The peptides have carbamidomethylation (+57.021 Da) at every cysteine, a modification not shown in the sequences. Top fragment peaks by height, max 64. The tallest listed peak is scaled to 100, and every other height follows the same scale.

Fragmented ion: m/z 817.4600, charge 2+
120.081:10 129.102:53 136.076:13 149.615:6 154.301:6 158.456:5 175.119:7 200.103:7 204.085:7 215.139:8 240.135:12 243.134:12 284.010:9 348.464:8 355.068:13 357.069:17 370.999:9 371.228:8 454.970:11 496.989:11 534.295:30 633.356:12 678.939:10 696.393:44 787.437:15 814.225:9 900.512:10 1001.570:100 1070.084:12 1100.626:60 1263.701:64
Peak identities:
| m/z | ion |
|---|---|
| 175.119 | y_1 |
| 787.437 | y_6 |
| 900.512 | y_7 |
| 1001.570 | y_8 |
| 1100.626 | y_9 |
| 1263.701 | y_10 |
| 696.393 | y_11²⁺ |
| 243.134 | b_2 |
| 371.228 | b_3 |
| 534.295 | b_4 |
| 633.356 | b_5 |
| 215.139 | a_2 |
| 136.076 | Y immonium |
Likeliest peptide: LEKYVTLLQELER (almost certain)
Modified residues: none | Elemental formula: C74H124N18O23 | Calculated monoisotopic mass: 1632.9087 Da | Source protein: Rho guanine nucleotide exchange factor 6 (ARHGEF6, Q15052) | Location: 380-392 | Precursor neutral mass: 1632.905 Da | Residues the ladder does not order: L1-E2, L8-E12

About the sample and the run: Sample from Homo sapiens. Proteolysis: trypsin. Fragmented by HCD.